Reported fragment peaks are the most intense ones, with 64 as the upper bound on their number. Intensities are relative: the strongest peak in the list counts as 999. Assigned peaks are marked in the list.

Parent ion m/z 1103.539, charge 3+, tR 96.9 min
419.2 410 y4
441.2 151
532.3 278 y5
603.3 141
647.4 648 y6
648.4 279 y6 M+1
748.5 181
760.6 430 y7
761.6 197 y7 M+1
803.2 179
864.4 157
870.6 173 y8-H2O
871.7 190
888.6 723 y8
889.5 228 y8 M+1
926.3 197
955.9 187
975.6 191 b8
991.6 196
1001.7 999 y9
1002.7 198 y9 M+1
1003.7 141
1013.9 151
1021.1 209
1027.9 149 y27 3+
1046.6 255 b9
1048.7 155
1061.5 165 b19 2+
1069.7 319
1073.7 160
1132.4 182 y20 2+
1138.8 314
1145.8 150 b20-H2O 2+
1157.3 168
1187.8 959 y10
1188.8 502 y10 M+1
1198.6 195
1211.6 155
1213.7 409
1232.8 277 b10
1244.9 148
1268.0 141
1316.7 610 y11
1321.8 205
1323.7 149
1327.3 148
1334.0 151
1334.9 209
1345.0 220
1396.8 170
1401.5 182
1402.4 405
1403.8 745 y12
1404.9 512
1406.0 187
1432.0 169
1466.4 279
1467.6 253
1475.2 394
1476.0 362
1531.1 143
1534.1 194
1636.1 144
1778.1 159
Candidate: LDNWGKFNAWTAQTNSASEWLQIDLGSQK
Confidence in the match: secure
Modified residues: none; Backbone bonds with an ion: 13 of 28; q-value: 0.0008; Precursor neutral mass: 3307.595 Da; Residues the ladder does not order: L1-D2, N3-N8, T11-A17, G26-K29

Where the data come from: The material is from Ovis aries. Conditions of this sample: strain: Ile-de-France; material: granulosa cells from preovulatory follicles; fraction: gel band 2. The enzyme used for digestion was trypsin. The instrument in this experiment was LTQ Orbitrap Velos. Fragment masses are of low resolution, good to about 0.5 m/z.